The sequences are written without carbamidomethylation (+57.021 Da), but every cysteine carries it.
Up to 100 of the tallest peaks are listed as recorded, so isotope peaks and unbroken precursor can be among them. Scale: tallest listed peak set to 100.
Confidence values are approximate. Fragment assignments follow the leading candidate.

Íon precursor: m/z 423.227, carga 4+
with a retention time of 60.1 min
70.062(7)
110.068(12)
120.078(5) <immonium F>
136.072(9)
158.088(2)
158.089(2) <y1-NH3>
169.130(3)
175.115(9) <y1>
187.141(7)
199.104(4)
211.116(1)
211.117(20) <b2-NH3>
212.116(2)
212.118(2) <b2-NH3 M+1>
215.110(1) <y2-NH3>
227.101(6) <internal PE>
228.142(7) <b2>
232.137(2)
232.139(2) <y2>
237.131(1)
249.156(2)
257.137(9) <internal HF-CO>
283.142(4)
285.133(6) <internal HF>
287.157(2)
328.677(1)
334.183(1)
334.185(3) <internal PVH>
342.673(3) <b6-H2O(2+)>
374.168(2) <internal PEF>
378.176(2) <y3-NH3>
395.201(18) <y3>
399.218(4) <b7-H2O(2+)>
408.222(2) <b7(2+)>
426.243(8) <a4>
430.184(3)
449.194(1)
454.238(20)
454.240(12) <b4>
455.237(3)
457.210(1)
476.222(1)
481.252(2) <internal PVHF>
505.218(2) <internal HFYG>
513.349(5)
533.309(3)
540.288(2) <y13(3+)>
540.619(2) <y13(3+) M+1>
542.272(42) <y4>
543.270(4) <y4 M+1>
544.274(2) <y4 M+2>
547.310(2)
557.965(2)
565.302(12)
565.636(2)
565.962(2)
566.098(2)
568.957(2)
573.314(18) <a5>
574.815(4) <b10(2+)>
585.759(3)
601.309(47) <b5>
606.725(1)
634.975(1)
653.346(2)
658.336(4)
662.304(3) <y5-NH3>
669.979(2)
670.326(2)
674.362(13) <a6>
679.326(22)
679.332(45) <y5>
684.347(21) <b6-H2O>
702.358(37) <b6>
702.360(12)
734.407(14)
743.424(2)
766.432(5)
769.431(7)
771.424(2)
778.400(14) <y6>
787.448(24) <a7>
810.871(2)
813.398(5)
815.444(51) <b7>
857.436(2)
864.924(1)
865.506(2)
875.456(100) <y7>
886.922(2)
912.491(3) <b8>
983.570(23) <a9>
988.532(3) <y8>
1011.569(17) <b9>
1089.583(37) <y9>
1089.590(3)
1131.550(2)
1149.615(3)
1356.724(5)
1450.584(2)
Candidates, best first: {"ARPEFTLPVHFYGR": "secure, 99%"}
Elemental formula: C80H116N22O19; Theoretical neutral mass: 1688.8787 Da; Matched intensity: 74%; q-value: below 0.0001; Protein: Glycogen phosphorylase, muscle form (PYGM, P00489); Protein positions: 193-206; Organism: Oryctolagus cuniculus; Residues whose order the peaks leave open: P3-E4

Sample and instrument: Biological source: Cuniculiplasma divulgatum. The sample: strain: S5 (JCM 30642T); material: cells; medium: modified DSMZ medium 88. Cleaved with trypsin.